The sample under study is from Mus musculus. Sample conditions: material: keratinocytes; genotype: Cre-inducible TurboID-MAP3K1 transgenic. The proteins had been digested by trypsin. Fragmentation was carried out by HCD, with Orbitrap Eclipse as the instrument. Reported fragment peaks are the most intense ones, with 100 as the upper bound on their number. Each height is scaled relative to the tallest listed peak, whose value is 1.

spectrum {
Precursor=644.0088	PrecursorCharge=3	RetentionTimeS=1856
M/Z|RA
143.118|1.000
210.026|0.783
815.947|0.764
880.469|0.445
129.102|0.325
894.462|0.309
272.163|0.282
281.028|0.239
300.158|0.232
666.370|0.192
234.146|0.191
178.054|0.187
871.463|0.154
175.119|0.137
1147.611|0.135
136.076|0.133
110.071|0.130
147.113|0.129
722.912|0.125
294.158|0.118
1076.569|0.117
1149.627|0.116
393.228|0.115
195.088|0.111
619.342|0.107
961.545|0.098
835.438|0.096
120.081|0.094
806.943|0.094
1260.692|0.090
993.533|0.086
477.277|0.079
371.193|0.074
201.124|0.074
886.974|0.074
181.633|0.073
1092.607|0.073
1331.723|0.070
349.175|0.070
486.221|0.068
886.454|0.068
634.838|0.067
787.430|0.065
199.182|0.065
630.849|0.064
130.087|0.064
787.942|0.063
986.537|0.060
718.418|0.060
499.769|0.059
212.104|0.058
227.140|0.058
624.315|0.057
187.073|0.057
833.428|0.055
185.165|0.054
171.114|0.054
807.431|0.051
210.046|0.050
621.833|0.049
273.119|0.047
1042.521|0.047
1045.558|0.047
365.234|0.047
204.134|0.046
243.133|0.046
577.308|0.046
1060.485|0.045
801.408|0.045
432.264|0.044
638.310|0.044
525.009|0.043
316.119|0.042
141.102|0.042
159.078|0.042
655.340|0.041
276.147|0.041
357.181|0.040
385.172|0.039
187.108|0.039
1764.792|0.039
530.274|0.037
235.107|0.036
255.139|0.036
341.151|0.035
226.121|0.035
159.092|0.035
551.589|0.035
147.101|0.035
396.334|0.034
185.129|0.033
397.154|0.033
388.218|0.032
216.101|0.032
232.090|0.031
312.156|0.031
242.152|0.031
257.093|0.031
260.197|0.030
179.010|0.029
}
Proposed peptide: [Carbamidomethyl]-LEGELALADKDVAAKDSK 75%; none of these 25%
Peak labels: 147.113 -> y1 | 234.146 -> y2 | 349.175 -> y3 | 477.277 -> y4 | 619.342 -> y6 | 718.418 -> y7 | 833.428 -> y8 | 961.545 -> y9 | 1076.569 -> y10 | 1147.611 -> y11 | 1260.692 -> y12 | 630.849 -> y12++ | 1331.723 -> y13 | 666.370 -> y13++ | 722.912 -> y14++ | 787.430 -> y15++ | 815.947 -> y16++ | 880.469 -> y17++ | 171.114 -> b1 | 300.158 -> b2 | 357.181 -> b3 | 486.221 -> b4 | 129.102 -> y1-H2O | 130.087 -> y1-NH3 | 530.274 -> y10-NH3++ | 621.833 -> y12-H2O++ | 806.943 -> y16-H2O++ | 807.431 -> y16-NH3++ | 871.463 -> y17-H2O++ | 143.118 -> a1 | 272.163 -> a2 | 159.078 -> int(EG-CO) | 185.129 -> int(LA) | 187.073 -> int(EG) | 242.152 -> int(VAA) | 316.119 -> int(EGE) | 371.193 -> int(GELA)